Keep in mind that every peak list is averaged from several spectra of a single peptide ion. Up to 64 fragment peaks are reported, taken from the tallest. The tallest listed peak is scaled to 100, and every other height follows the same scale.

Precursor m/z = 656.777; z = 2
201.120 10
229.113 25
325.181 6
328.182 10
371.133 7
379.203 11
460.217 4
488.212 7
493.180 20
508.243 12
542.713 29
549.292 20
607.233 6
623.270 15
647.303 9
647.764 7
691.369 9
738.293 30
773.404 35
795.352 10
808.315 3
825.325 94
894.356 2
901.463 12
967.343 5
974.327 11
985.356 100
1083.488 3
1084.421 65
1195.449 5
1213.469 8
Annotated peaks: 379.203 [y3 +GFR], 508.243 [y4 +E], 623.270 [y5 +D], 738.293 [y6 +D], 825.325 [y7 +S], 985.356 [y8 +C(+57.02)], 493.180 [y8^2], 1084.421 [y9 +V], 542.713 [y9^2], 1213.469 [y10 +E], 607.233 [y10^2], 229.113 [b2 +VE], 328.182 [b3 +V], 488.212 [b4 +C(+57.02)], 967.343 [y8-H2O], 1195.449 [y10-H2O], 201.120 [a2], 460.217 [a4], 647.764 [precursor-H2O^2]
Proposed sequence: VEVC(+57.02)SDDEGFR
Assignment confidence: almost certain, 99%
Modified residues: carbamidomethylation on C4 | Matched intensity: 78% | Bond coverage: 8 of 10 | Residues the ladder does not order: G9-R11

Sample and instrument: Sampled organism(s): Zea mays. Frag. method: CID.